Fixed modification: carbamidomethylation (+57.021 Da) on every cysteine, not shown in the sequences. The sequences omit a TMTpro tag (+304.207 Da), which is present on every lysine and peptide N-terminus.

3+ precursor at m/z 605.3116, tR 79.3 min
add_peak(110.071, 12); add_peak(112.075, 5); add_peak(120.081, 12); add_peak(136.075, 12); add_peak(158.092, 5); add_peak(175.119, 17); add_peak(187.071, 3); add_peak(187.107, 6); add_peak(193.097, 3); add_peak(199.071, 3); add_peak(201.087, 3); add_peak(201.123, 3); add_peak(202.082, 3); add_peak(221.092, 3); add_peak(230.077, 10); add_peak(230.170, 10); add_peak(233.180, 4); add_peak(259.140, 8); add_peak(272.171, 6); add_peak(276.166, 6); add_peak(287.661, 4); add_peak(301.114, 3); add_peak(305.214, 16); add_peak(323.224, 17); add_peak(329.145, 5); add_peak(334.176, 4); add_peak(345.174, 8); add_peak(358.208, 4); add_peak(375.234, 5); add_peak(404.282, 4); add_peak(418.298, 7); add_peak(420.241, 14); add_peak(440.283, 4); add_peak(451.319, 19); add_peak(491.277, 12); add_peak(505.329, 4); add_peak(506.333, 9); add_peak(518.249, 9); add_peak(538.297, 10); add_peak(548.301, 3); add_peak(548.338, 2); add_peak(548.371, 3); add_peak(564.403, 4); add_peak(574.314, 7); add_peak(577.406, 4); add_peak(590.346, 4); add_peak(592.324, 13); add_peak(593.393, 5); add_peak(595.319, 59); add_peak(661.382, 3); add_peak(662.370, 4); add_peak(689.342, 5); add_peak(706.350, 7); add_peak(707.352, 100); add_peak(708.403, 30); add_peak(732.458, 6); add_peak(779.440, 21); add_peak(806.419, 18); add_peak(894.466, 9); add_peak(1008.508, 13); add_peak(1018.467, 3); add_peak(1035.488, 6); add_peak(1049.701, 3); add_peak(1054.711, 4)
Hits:
#1 DATDVNDALGYVTR: near certain
Chemical formula: C71[13C]7H125N19[15N]2O28
Calculated mass: 1812.9178 Da
Mass error: -2.7 ppm
Matched intensity: 69%
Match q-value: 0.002
Peptide ends: one end was not made by the enzyme
Order not shown by the fragments: none
Assigned peaks: 136.075 [imm(Y)] | 158.092 [y1-NH3] | 175.119 [y1] | 187.071 [int. DA] | 193.097 [int. GY-CO] | 201.123 [int. VT] | 202.082 [int. ND-CO] | 221.092 [int. GY] | 230.077 [int. ND] | 259.140 [y2-NH3] | 276.166 [y2] | 301.114 [int. NDA] | 305.214 [cleaved tag] | 329.145 [int. DVN] | 334.176 [int. LGY] | 358.208 [y3-NH3] | 375.234 [y3] | 420.241 [b1] | 491.277 [b2] | 538.297 [y4] | 574.314 [b3-H2O] | 592.324 [b3] | 595.319 [y5] | 689.342 [b4-H2O] | 707.352 [b4] | 708.403 [y6] | 779.440 [y7] | 806.419 [b5] | 894.466 [y8] | 1008.508 [y9] | 1018.467 [b7-NH3] | 1035.488 [b7]

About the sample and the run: The material is from Homo sapiens. Proteolysis was carried out with trypsin. For these measurements the instrument was Orbitrap Exploris 480 and fragmentation was done by HCD.